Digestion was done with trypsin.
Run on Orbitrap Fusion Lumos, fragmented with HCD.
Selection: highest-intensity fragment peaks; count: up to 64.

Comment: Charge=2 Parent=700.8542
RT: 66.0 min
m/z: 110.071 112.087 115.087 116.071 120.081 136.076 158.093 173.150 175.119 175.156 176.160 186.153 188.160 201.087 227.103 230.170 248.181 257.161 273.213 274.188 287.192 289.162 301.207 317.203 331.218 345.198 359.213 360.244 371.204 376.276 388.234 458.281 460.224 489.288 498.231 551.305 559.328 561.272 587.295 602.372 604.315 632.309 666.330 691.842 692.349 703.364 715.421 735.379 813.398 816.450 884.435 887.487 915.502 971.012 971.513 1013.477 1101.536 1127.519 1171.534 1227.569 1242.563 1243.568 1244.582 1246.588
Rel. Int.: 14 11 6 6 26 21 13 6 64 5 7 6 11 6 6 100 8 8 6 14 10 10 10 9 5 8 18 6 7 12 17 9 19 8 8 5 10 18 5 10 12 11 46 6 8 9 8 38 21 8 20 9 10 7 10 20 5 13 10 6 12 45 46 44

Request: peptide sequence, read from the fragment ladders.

The precursor ion (m/z 700.8542, charge 2+) has a neutral mass of 1399.694 Da.

Starting from water plus a proton (19.018), the y series reads from the C-terminus:
y1 175.119: +156.101 = R
y2 274.188: +99.069 = V
y(n) 735.379: +461.191 = an unresolved gap
Interval from the last y ion to the full peptide (MH+): 665.32 = an unresolved gap

b series, read from the N-terminus, starting from a proton (1.007):
b1 287.192: +286.185 = G with the terminal +229.16
b3 551.305: +264.113 = maybe T + Y; order not shown
b4 666.330: +115.025 = D
b5 813.398: +147.068 = F
b6 884.435: +71.037 = A
b7 1013.477: +129.042 = E
b8 1127.519: +114.042 = N
Mass difference, last b ion to MH+ minus H2O: 255.17 = maybe R + V; order not shown

Reading, N- to C-terminus: (+229.16)-G(264.113 Da)DFAENVR (unresolved stretches are given as masses).

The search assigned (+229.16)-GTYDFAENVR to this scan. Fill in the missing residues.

264.113: TY, 264.111 by calculation
Whole peptide: calculated 1399.693 Da, measured 1399.694.

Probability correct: 99%
Peak assignments: imm(R-NH3) 112.087, imm(F) 120.081, imm(Y) 136.076, y1-NH3 158.093, y1 175.119, cleaved tag 230.170, y2-NH3 257.161, y2 274.188, b1 287.192, a2 360.244, y3-NH3 371.204, y8-H2O²⁺ 498.231, b3 551.305, b4 666.330, precursor-H2O²⁺ 691.842, precursor-H2O²⁺ iso1 692.349, y6 735.379, b5 813.398, b6 884.435, b7 1013.477, b8 1127.519